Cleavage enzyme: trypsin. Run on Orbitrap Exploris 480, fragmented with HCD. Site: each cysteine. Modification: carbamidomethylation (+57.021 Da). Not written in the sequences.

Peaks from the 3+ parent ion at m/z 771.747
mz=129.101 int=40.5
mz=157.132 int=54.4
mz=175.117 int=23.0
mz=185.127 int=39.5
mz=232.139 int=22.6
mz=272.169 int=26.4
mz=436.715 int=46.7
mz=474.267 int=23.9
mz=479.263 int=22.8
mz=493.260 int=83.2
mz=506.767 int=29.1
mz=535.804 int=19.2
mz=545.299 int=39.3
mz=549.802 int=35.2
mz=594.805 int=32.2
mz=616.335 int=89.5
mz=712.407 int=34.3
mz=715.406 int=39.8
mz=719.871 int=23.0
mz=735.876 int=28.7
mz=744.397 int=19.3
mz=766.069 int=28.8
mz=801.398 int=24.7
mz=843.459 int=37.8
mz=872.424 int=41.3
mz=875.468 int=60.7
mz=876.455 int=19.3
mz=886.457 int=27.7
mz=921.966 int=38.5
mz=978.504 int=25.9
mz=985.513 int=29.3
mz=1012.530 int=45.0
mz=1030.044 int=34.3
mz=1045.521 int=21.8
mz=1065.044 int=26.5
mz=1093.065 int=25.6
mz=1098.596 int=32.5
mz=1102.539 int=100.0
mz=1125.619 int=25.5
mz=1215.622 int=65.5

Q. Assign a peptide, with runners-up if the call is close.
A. KGATLAFSHGFAIHYNQVVPR [very strong, 99%]

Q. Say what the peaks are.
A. y7 at 875.468; y8 at 1012.530; y16++ at 921.966; y6 at 712.407; b12++ at 594.805; y8++ at 506.767; precursor-NH3+++ at 766.069; y15++ at 886.457; y2 at 272.169; y17++ at 978.504; y20++ at 1093.065; y9 at 1125.619; b15++ at 801.398; y1 at 175.117; b14++ at 719.871

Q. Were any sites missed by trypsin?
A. 1, on the C-terminal side of K1.

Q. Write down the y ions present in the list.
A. y1, y2, y6, y7, y8, y9, y15, y16, y17 and y20.

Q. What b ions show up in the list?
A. b12, b14 and b15.

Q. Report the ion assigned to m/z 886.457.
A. The peak at m/z 886.457 is the ion y15++, which here means the last 15 residues (FSHGFAIHYNQVVPR), charge 2+.